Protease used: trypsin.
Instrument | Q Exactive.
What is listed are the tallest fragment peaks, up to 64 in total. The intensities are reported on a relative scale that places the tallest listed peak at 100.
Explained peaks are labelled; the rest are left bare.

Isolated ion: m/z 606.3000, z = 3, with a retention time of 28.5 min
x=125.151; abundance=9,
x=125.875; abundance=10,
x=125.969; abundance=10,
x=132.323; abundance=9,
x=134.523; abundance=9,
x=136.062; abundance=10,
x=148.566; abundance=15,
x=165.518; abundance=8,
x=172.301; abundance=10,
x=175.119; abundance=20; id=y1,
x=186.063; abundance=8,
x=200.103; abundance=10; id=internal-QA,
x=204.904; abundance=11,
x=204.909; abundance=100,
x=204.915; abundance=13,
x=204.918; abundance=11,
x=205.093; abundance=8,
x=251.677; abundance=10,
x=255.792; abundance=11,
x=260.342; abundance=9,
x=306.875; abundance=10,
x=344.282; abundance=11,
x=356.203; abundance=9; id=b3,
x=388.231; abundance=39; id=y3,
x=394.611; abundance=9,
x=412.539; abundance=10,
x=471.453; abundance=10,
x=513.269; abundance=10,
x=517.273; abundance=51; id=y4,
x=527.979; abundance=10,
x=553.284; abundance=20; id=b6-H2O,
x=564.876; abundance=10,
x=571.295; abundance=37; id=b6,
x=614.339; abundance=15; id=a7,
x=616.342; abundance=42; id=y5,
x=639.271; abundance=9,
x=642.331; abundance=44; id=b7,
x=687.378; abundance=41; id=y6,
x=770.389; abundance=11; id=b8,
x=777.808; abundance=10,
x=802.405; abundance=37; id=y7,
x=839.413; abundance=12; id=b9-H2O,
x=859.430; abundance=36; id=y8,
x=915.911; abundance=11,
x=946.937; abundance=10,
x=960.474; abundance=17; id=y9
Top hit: RQAAGSAQSTGDAVEVNR
Chance of being right: 0.99
Chemical formula: C71H121N27O29; Matched intensity: 53%; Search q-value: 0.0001; Precursor neutral mass: 1815.878 Da; Order not fixed by the main ion series: R1-A3, A4-S6, V16-N17